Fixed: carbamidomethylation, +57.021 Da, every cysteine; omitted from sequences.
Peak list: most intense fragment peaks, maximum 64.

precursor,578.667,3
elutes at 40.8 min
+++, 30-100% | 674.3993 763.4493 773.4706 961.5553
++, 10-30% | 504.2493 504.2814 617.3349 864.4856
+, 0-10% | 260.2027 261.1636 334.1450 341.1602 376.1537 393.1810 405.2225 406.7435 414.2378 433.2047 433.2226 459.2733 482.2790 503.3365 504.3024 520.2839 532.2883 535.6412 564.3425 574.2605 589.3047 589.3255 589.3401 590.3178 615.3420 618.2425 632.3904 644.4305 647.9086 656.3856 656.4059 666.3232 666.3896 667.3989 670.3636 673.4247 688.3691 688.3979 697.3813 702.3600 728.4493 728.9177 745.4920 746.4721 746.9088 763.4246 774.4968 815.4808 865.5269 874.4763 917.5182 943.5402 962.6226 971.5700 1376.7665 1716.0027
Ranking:
1. LKVFEGVPTPYDKIK - almost certain
Bond coverage: 8 of 14 | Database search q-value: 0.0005 | Precursor neutral mass: 1732.979 Da | Residues whose order the peaks leave open: L1-K2, F4-G6, Y11-K13, I14-K15
Fragment annotation: y2+ (260.2027), y5+ (666.3896), y6+ (763.4246), y7+ (864.4856), y8+ (961.5553), y12++ (697.3813), y13++ (746.9088), b6+ (674.3993), b7+ (773.4706), b9+ (971.5700), y8-H2O+ (943.5402), y11-NH3++ (615.3420), y12-H2O++ (688.3691), b6-H2O+ (656.3856), b13-H2O++ (728.9177), int(FEG) (334.1450), int(PYD) (376.1537), int(PYDK) (504.2493), int(YDKI) (520.2839), int(PTPYD) (574.2605), int(PYDKI) (617.3349)

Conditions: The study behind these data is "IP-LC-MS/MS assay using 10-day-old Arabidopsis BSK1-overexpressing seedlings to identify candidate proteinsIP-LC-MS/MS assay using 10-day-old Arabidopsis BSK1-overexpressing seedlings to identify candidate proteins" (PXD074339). The sample originates from Arabidopsis thaliana. Conditions of this sample: material: seedlings; time: 10 days; extract: anti-GFP immunoprecipitation. enzyme=trypsin. Spectra were acquired by CID fragmentation; the instrument was timsTOF Pro.